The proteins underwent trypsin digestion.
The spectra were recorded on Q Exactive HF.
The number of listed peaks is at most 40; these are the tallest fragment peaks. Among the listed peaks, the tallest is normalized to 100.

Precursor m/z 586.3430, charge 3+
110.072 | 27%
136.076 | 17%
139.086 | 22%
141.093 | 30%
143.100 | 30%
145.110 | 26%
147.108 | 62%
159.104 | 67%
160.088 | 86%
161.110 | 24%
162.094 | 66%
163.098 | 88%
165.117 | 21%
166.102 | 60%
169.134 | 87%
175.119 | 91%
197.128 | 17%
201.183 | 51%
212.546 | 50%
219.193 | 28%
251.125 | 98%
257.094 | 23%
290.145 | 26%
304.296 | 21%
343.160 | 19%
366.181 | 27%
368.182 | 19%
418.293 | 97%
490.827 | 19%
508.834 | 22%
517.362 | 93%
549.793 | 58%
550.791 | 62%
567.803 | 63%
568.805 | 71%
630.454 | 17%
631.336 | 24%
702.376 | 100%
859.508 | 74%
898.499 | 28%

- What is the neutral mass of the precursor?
  Take the m/z, subtract 1.00728, multiply what remains by 3, and you get 1756.007 Da.

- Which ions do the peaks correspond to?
  175.12 y1, 290.15 y2, 343.16 internal LGGD, 418.29 b1, 517.36 b2, 630.45 b3, 631.34 y5, 702.38 y6, 859.51 b6, 898.50 y8

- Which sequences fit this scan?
  [iTRAQ8plex]-LVLGGDPVAVIEDR (confidence 99%)

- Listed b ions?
  b1, b2, b3 and b6.

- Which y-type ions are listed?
  y1, y2, y5, y6 and y8.

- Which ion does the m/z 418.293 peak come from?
  The peak at m/z 418.293 belongs to b1, i.e. the first residue (L), charge 1+.

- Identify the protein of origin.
  Mannose-6-phosphate isomerase (A0A3Q1H414), residues 30 to 43.